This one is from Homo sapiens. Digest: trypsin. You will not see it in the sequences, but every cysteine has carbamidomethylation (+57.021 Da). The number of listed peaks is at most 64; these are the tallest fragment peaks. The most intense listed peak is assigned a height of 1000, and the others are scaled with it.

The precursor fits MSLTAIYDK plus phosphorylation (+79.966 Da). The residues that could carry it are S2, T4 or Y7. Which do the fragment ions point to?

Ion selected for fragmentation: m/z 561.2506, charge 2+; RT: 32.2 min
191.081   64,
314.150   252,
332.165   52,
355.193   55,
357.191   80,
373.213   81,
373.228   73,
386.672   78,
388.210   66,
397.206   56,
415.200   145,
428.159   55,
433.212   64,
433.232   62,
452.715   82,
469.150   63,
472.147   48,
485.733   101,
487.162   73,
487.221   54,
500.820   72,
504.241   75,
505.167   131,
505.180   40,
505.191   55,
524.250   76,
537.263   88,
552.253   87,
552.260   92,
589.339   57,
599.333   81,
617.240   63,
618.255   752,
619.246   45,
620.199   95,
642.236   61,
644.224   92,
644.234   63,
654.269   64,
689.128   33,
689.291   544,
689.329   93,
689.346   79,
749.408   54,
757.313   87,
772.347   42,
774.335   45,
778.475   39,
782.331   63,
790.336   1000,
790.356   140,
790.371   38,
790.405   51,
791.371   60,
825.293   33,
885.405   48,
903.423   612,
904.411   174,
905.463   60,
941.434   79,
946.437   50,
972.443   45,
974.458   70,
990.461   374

y3 at 505.167, y4 at 618.255 and y5 at 689.291 will fit Y7 but will not fit T4. The ions y4 at 618.255, y6 at 790.336 and y7 at 903.423 fit Y7 and not S2. The modification is on Y7: MSLTAIY[Phospho]DK.

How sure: near certain
Fragment ions: b3-H2O (314.150); b3 (332.165); y6-H2O++ (386.672); b4-H2O (415.200); AIY[Phospho] internal (428.159); b4 (433.212); IY[Phospho]D internal (472.147); y3-H2O (487.162); y8-NH3++ (487.221); b5 (504.241); y3 (505.167); p-H2O++ (552.253); b6-H2O (599.333); y4 (618.255); y5 (689.291); y6 (790.336); y7-H2O (885.405); y7 (903.423); y8-H2O (972.443); y8 (990.461)